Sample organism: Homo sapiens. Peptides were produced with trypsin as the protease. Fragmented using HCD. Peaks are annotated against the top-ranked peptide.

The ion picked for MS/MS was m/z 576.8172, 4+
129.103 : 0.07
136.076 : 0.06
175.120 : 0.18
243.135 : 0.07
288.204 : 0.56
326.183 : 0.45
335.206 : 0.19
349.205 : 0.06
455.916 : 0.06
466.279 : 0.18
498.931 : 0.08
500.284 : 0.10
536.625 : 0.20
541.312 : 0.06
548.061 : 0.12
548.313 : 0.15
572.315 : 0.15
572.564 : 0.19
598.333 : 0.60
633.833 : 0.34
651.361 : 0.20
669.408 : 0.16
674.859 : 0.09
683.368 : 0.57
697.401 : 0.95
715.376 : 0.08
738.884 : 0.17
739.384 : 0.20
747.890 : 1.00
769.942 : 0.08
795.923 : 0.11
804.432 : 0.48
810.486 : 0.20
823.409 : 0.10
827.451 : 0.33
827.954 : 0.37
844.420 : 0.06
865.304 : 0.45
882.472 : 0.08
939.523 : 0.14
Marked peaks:
  136.076 imm. Y
  175.120 y1
  243.135 internal LE
  326.183 y5++
  349.205 b7++
  455.916 y12+++
  466.279 y3
  498.931 y13+++
  536.625 y14+++
  541.312 b5
  548.061 y20++++
  548.313 y20++++ iso1
  572.315 parent-H2O++++
  572.564 parent-NH3++++
  598.333 b6
  633.833 y11++
  651.361 y5
  669.408 a7
  674.859 y12-NH3++
  683.368 y12++
  697.401 b7
  738.884 y13-H2O++
  739.384 y13-NH3++
  747.890 y13++
  769.942 b15++
  795.923 y14-NH3++
  804.432 y14++
  810.486 b8
  823.409 y7
  827.451 b16++
  827.954 b16++ iso1
  882.472 y16++
  939.523 b9
Peptide call: DGRVLGVLEVSRSIGDGQYKR (0.99)
Modifications: none; Monoisotopic mass: 2303.2346 Da; Precursor error: +2.2 ppm; Protein match: Integrin-linked kinase-associated serine/threonine phosphatase 2C (ILKAP, Q9H0C8); Species: Homo sapiens; Precursor neutral mass: 2303.240 Da; Stretches of unproven order: G2-L5, S11-I14, G17-Q18, Y19-K20